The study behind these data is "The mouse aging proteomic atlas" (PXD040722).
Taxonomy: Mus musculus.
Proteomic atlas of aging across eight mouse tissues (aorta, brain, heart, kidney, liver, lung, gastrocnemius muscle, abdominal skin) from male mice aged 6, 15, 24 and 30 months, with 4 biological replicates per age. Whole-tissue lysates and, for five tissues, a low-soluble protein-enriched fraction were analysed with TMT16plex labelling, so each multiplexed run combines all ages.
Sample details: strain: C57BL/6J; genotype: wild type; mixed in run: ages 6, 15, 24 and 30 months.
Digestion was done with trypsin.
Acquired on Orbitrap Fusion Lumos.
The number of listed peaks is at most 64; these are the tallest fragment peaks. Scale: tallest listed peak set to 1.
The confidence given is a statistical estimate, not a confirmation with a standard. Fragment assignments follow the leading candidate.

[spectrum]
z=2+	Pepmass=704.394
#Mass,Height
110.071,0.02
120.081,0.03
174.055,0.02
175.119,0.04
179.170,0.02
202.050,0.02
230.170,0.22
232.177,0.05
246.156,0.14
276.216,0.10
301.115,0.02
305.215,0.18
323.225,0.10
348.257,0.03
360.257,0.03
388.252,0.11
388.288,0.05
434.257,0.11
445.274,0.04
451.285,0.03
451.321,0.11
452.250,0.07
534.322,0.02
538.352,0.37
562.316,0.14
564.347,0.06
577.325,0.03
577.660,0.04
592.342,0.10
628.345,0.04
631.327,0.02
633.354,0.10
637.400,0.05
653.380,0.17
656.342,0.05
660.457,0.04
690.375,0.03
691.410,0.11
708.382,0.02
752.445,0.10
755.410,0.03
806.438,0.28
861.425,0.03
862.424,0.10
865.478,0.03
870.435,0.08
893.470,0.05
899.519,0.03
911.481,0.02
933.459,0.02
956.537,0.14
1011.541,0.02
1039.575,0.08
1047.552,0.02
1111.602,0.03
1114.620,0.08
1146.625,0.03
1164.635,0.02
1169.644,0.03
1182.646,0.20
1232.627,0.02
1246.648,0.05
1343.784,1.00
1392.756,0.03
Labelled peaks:
- 120.081: immonium F
- 305.215: whole tag
- 445.274: b2-CH4SO
- 451.321: y1
- 452.250: b1
- 538.352: y2
- 592.342: b3-CH4SO
- 628.345: a3
- 653.380: y3
- 656.342: b3
- 691.410: b4-CH4SO
- 752.445: y4
- 755.410: b4
- 806.438: b5-CH4SO
- 870.435: b5
- 893.470: b6-CH4SO
- 899.519: y5
- 956.537: y6
Peptide: [TMTpro]-M[Oxidation]GFVDSK[TMTpro]
Confidence: almost certain, 99%
Chemical formula: C50[13C]14H104N10[15N]4O18S
Calculated mass: 1406.7725 Da
Intensity explained: 36%
Backbone bonds with an ion: 6 of 6
Protein match: Dipeptidyl peptidase 4 (Dpp4, P28843)
Position in protein: 610-616